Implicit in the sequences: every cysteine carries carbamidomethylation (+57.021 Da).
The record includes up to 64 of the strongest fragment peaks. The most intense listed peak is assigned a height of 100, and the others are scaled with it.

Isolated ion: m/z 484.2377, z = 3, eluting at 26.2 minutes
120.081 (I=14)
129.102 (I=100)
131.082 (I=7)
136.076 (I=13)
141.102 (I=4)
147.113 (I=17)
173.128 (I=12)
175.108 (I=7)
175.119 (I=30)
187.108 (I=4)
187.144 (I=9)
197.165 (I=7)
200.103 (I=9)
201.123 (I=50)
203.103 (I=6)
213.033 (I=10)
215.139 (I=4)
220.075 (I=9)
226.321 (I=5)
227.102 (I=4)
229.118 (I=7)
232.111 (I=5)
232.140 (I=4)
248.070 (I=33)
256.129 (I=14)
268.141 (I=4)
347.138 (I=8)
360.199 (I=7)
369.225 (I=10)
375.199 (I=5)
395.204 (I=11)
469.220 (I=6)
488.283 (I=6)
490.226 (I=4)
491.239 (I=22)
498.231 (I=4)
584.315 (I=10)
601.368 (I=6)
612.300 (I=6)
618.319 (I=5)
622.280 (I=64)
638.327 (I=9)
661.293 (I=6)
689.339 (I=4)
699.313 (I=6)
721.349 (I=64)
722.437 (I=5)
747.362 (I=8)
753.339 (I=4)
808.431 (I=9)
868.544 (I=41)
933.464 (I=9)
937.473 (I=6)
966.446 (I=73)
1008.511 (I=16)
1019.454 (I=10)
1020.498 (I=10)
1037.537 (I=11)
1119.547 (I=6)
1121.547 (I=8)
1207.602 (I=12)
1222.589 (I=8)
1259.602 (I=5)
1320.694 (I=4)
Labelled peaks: 129.10 y1-18 | 131.08 y3^2+ | 147.11 y1 | 187.11 y2-17 | 201.12 a2 | 229.12 b2 | 375.20 y4 | 490.23 y5 | 618.32 y6 | 747.36 y7 | 933.46 y9 | 1020.50 y10 | 1121.55 y11 | 1222.59 y12
Potential peptides:
  DLTTSSVEKDNGGK (near certain, 99%)
Modifications: none
Precursor error: -2.4 ppm
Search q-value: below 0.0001
Species: Rattus norvegicus
Observed mass: 1449.691 Da
Looks chimeric with: KIAQAEGLKDGYR (3+, m/z 483.60): 175.12 y1 | 395.20 y3 | 638.33 y5 | 808.43 y7 | 937.47 y8 | 1008.51 y9 | 1207.60 y11 | 1320.69 y12

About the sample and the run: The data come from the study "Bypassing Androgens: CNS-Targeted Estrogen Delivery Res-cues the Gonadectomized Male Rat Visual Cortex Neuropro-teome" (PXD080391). The sample originates from Rattus norvegicus. Experimental condition: strain: Brown Norway; material: visual cortex. Digestion of the proteins employed trypsin. Instrument used: Orbitrap Exploris 480.